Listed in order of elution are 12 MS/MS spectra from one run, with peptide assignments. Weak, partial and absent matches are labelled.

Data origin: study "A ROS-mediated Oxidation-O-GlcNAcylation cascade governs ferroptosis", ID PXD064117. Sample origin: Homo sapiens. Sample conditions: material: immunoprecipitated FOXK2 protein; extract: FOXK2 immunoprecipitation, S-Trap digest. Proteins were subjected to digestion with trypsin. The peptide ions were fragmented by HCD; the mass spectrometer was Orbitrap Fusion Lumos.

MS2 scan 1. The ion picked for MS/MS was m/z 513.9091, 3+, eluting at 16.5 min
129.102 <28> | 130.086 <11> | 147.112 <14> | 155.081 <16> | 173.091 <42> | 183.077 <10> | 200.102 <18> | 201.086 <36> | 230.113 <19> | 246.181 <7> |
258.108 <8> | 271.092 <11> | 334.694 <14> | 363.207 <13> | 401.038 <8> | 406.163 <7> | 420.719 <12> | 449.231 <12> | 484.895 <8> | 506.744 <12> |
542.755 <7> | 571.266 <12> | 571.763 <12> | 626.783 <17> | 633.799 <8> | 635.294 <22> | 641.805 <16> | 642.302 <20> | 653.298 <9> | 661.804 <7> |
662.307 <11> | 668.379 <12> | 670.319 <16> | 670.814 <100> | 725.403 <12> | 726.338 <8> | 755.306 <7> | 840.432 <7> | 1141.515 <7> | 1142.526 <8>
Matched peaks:
y1 +K: 147.112
y2 +V: 246.181
y5 +H[+57.0215]RE: 725.403
y5++: 363.207
y6 +D: 840.432
y6++: 420.719
y7++ +G: 449.231
y11++: 670.319
b2 +AE: 201.086
y1-H2O: 129.102
y1-NH3: 130.086
y11-NH3++: 661.804
b2-H2O: 183.077
a2: 173.091
y11-NH3++ iso1: 662.307
ID: AEAQENGDH[+57.0215]REVK
Reliability: very weak
Alternatives: AEAQENGDHRE[+57.0215]VK (very weak); AEAQENGD[+57.0215]HREVK (very weak)
The site of the modification is ambiguous.

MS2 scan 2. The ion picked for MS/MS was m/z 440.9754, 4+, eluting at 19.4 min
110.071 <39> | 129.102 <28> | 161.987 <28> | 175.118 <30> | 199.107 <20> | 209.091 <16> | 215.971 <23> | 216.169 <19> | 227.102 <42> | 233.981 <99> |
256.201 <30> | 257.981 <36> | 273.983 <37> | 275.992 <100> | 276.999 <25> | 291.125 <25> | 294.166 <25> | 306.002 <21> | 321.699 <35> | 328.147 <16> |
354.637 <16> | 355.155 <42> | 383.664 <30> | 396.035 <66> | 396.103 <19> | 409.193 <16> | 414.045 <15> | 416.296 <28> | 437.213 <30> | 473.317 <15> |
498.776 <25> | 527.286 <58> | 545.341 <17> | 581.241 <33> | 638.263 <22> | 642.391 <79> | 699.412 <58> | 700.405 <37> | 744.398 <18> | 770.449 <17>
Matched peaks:
y1 +R: 175.118
y3 +LK: 416.296
y4 +E: 545.341
y5 +P: 642.391
y5++: 321.699
y6 +Q: 770.449
y8++ +PE[+57.0215]: 527.286
b2 +RH: 294.166
H immonium: 110.071
ID: RHNGDQPE[+57.0215]QPELKR
Reliability: weak
Alternatives: RHNGD[+57.0215]QPEQPELKR (very weak)
The site of the modification is ambiguous.

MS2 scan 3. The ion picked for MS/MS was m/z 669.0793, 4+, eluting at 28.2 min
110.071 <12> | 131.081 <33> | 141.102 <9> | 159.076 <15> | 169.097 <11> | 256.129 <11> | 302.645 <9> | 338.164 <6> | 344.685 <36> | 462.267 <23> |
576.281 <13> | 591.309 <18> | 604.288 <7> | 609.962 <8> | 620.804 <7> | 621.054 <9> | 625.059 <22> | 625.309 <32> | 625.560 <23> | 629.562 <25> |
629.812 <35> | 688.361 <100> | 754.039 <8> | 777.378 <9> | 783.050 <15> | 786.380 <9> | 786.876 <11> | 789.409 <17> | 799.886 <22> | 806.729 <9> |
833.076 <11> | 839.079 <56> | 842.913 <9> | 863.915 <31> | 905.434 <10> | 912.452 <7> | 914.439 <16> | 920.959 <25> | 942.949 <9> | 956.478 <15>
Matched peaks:
y4: 462.267
y5 +E: 591.309
y6 +P: 688.361
y6++: 344.685
y7 +T: 789.409
y15++: 786.380
y16++ +L: 842.913
y18++ +GV: 920.959
y19++ +A: 956.478
y22+++ +PNH: 754.039
y23+++ +S: 783.050
y24+++ +A: 806.729
y25+++ +P: 839.079
y25++++: 629.562
b2 +SA: 159.076
b3 +P: 256.129
b20++: 942.949
y18-NH3++: 912.452
a2: 131.081
AP-CO internal: 141.102
AP internal: 169.097
H immonium: 110.071
y25++++ iso1: 629.812
y15++ iso1: 786.876
ID: SAPASPNHAGVLSAH[+57.0215]SSGAQTPESLSR
Reliability: very weak

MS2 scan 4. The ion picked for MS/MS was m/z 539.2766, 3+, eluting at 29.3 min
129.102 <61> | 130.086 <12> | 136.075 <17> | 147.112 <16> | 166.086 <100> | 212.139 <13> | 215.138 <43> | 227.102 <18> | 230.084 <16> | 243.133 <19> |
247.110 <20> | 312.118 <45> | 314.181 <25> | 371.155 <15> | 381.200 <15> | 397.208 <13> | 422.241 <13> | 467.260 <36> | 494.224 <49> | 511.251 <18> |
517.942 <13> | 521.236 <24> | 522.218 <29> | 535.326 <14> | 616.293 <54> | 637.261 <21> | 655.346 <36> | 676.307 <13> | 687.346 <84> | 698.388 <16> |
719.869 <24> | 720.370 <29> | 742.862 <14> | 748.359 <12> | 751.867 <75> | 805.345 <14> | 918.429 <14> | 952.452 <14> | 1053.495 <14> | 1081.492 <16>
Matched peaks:
y1 +K: 147.112
y3 +M[+15.9949]K: 422.241
y4 +L: 535.326
y5 +Y: 698.388
y10++: 687.346
y11++ +E: 751.867
b2 +LE: 243.133
b7: 918.429
b8 +Y: 1081.492
y1-H2O: 129.102
y1-NH3: 130.086
y10-CH4SO++: 655.346
y11-CH4SO++: 719.869
y11-H2O++: 742.862
a2: 215.138
a8: 1053.495
precursor-CH4SO+++: 517.942
Y immonium: 136.075
y11-CH4SO++ iso1: 720.370
ID: LEGREFE[+57.0215]YLM[+15.9949]KK
Reliability: weak
Alternatives: LEGRE[+57.0215]FEYLM[+15.9949]KK (very weak)
The site of the modification is ambiguous.

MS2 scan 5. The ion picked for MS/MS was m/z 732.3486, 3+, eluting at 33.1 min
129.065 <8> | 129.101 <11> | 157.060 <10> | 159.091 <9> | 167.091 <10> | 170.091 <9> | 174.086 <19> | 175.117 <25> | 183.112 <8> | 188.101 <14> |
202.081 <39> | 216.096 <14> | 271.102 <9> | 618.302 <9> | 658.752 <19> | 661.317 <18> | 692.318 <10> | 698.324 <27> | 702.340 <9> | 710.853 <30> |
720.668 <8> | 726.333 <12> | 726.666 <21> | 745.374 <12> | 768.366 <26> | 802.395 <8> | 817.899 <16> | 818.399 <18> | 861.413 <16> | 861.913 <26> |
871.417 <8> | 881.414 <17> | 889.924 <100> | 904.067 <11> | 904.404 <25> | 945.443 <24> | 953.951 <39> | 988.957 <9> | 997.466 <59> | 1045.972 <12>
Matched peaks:
y1 +R: 175.117
y11++: 661.317
y12++ +V: 710.853
y13++ +D: 768.366
y14++ +V: 817.899
y15++ +S: 861.413
y16++ +G: 889.924
y17++ +Q: 953.951
y18++ +S: 997.466
b2 +NS: 202.081
y12-NH3++: 702.340
y16-NH3++: 881.414
y17-NH3++: 945.443
y18-NH3++: 988.957
b3-H2O: 271.102
a2: 174.086
precursor-H2O+++: 726.333
precursor-NH3+++: 726.666
SQ-CO internal: 188.101
SQ internal: 216.096
y14++ iso1: 818.399
y15++ iso1: 861.913
ID: NSSQGSVDVSMGH[+57.0215]SSFISRR
Reliability: very weak
Alternatives: NSSQGSVDVSM[+57.0215]GHSSFISRR (very weak)
The site of the modification is ambiguous.

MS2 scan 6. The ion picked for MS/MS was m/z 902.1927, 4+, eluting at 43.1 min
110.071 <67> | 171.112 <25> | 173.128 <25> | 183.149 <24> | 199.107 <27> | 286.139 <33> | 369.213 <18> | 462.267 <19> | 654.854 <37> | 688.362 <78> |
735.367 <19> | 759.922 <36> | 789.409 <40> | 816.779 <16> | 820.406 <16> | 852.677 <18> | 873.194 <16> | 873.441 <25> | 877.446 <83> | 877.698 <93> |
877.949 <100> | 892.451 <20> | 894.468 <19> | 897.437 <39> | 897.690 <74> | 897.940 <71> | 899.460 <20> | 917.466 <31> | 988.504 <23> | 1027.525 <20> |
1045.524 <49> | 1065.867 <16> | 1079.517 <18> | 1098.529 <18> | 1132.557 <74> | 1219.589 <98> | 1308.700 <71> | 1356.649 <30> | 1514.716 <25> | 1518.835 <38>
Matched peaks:
y4: 462.267
y6 +PE: 688.362
y7 +T: 789.409
y8 +Q: 917.466
y9 +A: 988.504
y10 +G: 1045.524
y11 +S: 1132.557
y12 +S: 1219.589
y13 +H: 1356.649
y15 +SA: 1514.716
y18++ +GVL: 892.451
y32+++: 1079.517
y33+++ +G: 1098.529
b2 +TP: 199.107
b4 +LG: 369.213
y8-H2O: 899.460
y10-H2O: 1027.525
a2: 171.112
precursor-H3PO4++++: 877.446
precursor-H2O++++: 897.437
precursor-NH3++++: 897.690
H immonium: 110.071
precursor-H3PO4++++ iso1: 877.698
precursor-H3PO4++++ iso2: 877.949
precursor-NH3++++ iso1: 897.940
ID: TPLGPLSSRSAPAS[+79.9663]PNHAGVLSAHSSGAQTPESLSR selected as M+1
Reliability: very weak
Alternatives: TPLGPLSSRS[+79.9663]APASPNHAGVLSAHSSGAQTPESLSR selected as M+1 (very weak); TPLGPLS[+79.9663]SRSAPASPNHAGVLSAHSSGAQTPESLSR selected as M+1 (very weak); TPLGPLSS[+79.9663]RSAPASPNHAGVLSAHSSGAQTPESLSR selected as M+1 (very weak)
The site of the modification is ambiguous.
Protein match: Forkhead box protein K2 (FOXK2, Q01167)

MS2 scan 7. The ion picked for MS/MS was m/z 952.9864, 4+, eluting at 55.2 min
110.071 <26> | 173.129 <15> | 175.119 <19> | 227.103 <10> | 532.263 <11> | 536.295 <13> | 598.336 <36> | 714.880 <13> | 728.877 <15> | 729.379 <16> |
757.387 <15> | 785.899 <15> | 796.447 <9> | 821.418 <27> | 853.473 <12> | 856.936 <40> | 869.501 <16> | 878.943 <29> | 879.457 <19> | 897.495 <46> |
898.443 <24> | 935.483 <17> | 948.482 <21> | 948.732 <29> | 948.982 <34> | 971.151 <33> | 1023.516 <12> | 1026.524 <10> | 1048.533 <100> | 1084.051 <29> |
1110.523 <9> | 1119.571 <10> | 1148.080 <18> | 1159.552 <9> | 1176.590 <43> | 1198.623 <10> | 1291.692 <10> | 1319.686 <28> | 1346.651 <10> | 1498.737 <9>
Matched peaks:
y1 +R: 175.119
y4 +FYL: 598.336
y8: 898.443
y10 +PD: 1110.523
y16++: 878.943
y17++ +L: 935.483
y19++ +PE: 1048.533
y20++ +A: 1084.051
y21++ +A: 1119.571
y22++ +G: 1148.080
y23++ +G: 1176.590
y30+++: 971.151
b4: 536.295
b6 +IF: 796.447
b7 +T: 897.495
b13: 1319.686
b14++ +H: 728.877
b15++ +G: 757.387
b16++ +G: 785.899
b17++ +A: 821.418
b18++ +A: 856.936
b21++ +PEL: 1026.524
y12-NH3: 1346.651
a7: 869.501
a13: 1291.692
precursor-NH3++++: 948.482
PE internal: 227.103
H immonium: 110.071
b14++ iso1: 729.379
precursor-NH3++++ iso1: 948.732
precursor-NH3++++ iso2: 948.982
ID: RHLEIFTPPGGGGHGGAAPELPPAQPRPDAGGDFYLR selected as M+1
Reliability: strong
Formula: C171H255N51O49 | Protein match: Forkhead box protein K2 (FOXK2, Q01167)

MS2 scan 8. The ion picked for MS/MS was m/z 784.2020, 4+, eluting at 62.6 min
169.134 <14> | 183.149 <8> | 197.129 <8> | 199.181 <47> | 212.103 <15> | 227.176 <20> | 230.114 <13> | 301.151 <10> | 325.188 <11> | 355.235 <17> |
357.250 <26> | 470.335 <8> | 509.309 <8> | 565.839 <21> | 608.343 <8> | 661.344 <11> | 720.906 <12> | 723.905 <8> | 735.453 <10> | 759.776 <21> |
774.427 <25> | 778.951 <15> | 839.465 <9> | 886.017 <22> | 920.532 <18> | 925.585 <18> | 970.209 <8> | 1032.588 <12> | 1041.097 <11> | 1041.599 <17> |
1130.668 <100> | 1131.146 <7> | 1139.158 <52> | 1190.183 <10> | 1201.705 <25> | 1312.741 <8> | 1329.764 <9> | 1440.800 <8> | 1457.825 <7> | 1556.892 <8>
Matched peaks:
y3 +PIK: 357.250
y4 +L: 470.335
y6 +HQ: 735.453
y8 +GQ: 920.532
y10 +PL: 1130.668
y10++: 565.839
y11 +A: 1201.705
y12 +Q: 1329.764
y13 +Q: 1457.825
y14 +V: 1556.892
y14++: 778.951
y16++ +TI: 886.017
y19++ +QT[-18.0106]V: 1041.097
y21++ +PV: 1139.158
y21+++: 759.776
b2 +II: 227.176
b3 +Q: 355.235
y12-NH3: 1312.741
y13-NH3: 1440.800
y13-NH3++: 720.906
y19-NH3++: 1032.588
b5-H2O: 509.309
b8-H2O: 839.465
a2: 199.181
PV-CO internal: 169.134
PV internal: 197.129
QT[-18.0106] internal: 212.103
QT internal: 230.114
QTA internal: 301.151
PVQ internal: 325.188
PVQT[-18.0106]VT internal: 608.343
PLGQHQ internal: 661.344
y19++ iso1: 1041.599
ID: IIQTAQTTPVQT[-18.0106]VTIVQQAPLGQHQLPIK
Reliability: moderate

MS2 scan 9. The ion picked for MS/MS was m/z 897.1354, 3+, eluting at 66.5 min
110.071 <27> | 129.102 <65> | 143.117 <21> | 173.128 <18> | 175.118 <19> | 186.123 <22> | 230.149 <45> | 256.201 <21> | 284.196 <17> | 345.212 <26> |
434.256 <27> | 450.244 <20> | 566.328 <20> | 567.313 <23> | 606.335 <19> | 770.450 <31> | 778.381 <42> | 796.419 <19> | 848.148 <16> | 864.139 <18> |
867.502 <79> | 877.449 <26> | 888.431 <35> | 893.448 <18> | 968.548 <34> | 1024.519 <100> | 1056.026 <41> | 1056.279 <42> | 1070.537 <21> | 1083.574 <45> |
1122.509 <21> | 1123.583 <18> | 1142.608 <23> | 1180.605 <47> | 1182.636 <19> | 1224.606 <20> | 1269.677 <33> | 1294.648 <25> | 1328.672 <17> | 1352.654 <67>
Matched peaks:
y7: 770.450
y8 +P: 867.502
y8++: 434.256
y9 +T: 968.548
y10 +D: 1083.574
y11 +V: 1182.636
y12 +S: 1269.677
b10: 1122.509
y1-H2O: 129.102
b10-H3PO4: 1024.519
b21-H2O++: 1070.537
precursor-H3PO4+++: 864.139
VIA internal: 284.196
ID: IKT[+79.9663]EDGEGIVIALSVDTPPAAVREK selected as M+1
Reliability: strong
Formula: C114H195N30O42P | Protein match: Forkhead box protein K2 (FOXK2, Q01167)

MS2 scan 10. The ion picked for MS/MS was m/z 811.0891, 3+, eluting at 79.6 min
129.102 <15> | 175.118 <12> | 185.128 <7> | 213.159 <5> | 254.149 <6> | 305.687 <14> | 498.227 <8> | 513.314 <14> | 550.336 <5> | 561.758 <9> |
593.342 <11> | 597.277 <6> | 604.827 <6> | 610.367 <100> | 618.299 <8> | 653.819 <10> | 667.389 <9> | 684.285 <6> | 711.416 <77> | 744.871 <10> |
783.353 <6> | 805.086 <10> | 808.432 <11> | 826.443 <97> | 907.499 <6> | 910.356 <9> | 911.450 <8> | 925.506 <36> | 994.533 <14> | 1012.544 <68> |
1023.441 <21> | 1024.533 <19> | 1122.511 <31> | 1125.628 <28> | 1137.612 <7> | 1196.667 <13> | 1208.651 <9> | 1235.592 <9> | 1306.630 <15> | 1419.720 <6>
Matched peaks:
y1 +R: 175.118
y5: 513.314
y6 +P: 610.367
y6++: 305.687
y7 +T: 711.416
y8 +D: 826.443
y9 +V: 925.506
y10 +S: 1012.544
y11 +L: 1125.628
y12 +A: 1196.667
b8: 910.356
b9 +I: 1023.441
b10 +V: 1122.511
b10++: 561.758
b11 +I: 1235.592
b11++: 618.299
b12 +A: 1306.630
b12++: 653.819
b13 +L: 1419.720
b17++: 911.450
y6-NH3: 593.342
y8-H2O: 808.432
y9-H2O: 907.499
y10-H2O: 994.533
b10-H3PO4: 1024.533
b11-H3PO4: 1137.612
b12-H3PO4: 1208.651
b12-H3PO4++: 604.827
b14-H2O++: 744.871
precursor-H2O+++: 805.086
IA internal: 185.128
IV internal: 213.159
ID: IKT[+79.9663]EDGEGIVIALSVDTPPAAVR
Reliability: strong
Formula: C103H176N27O38P | Protein match: Forkhead box protein K2 (FOXK2, Q01167)

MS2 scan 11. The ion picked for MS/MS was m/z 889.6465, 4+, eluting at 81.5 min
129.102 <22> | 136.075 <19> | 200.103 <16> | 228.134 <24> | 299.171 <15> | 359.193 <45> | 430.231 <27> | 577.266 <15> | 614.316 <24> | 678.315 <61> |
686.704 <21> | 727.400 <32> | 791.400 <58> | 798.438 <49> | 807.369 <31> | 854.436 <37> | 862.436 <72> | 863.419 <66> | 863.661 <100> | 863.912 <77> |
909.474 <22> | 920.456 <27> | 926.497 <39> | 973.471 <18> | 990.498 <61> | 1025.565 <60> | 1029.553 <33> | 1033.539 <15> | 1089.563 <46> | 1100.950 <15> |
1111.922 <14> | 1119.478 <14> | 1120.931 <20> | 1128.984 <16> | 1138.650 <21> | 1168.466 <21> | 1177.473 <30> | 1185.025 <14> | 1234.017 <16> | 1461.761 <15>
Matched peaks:
y3 +PDK: 359.193
y4 +A: 430.231
y5 +M[+15.9949]: 577.266
y6 +T: 678.315
y7 +I: 791.400
y8 +A: 862.436
y9 +Q: 990.498
y10 +V: 1089.563
b20++: 1120.931
b21++ +L: 1177.473
b22++ +I: 1234.017
y1-H2O: 129.102
y6-CH4SO: 614.316
y7-CH4SO: 727.400
y8-CH4SO: 798.438
y9-CH4SO: 926.497
y9-NH3: 973.471
y10-CH4SO: 1025.565
y11-CH4SO: 1138.650
b16-H3PO4++: 807.369
b20-H2O++: 1111.922
b21-H2O++: 1168.466
b22-H3PO4++: 1185.025
AQ internal: 200.103
VQ internal: 228.134
VQA internal: 299.171
Y immonium: 136.075
ID: EASGGDS[+79.9663]PKDDSKPPYS[+79.9663]YAQLIVQAITM[+15.9949]APDK
Reliability: very weak
Alternatives: EAS[+79.9663]GGDS[+79.9663]PKDDSKPPYSYAQLIVQAITM[+15.9949]APDK (very weak); EASGGDS[+79.9663]PKDDS[+79.9663]KPPYSYAQLIVQAITM[+15.9949]APDK (very weak); EASGGDS[+79.9663]PKDDSKPPYSY[+79.9663]AQLIVQAITM[+15.9949]APDK (very weak)
The site of the modification is ambiguous.

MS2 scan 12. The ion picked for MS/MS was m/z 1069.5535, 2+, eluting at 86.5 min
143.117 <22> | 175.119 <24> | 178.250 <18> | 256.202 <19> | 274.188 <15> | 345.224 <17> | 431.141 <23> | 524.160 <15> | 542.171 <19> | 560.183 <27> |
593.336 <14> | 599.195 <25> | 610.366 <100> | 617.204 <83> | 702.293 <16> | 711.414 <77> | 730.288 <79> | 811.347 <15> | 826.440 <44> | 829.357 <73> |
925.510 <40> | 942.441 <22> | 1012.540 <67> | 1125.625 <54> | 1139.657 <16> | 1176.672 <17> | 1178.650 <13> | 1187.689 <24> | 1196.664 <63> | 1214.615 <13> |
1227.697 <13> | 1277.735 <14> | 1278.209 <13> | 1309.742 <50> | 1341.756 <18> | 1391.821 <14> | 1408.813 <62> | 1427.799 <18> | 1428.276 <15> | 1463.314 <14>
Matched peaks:
y1 +R: 175.119
y2 +V: 274.188
y3 +A: 345.224
y6 +PPA: 610.366
y7 +T: 711.414
y8 +D: 826.440
y9 +V: 925.510
y10 +S: 1012.540
y11 +L: 1125.625
y12 +A: 1196.664
y13 +I: 1309.742
y14 +V: 1408.813
b4: 431.141
b5 +E: 560.183
b6 +G: 617.204
b7 +I: 730.288
b8 +V: 829.357
b9 +I: 942.441
y6-NH3: 593.336
y12-H2O: 1178.650
b5-H2O: 542.171
b6-H2O: 599.195
b8-H2O: 811.347
a7: 702.293
ID: [+27.9949]-TEDGEGIVIALSVDTPPAAVR
Reliability: strong
Formula: C92H152N24O34 | Protein match: Forkhead box protein K2 (FOXK2, Q01167)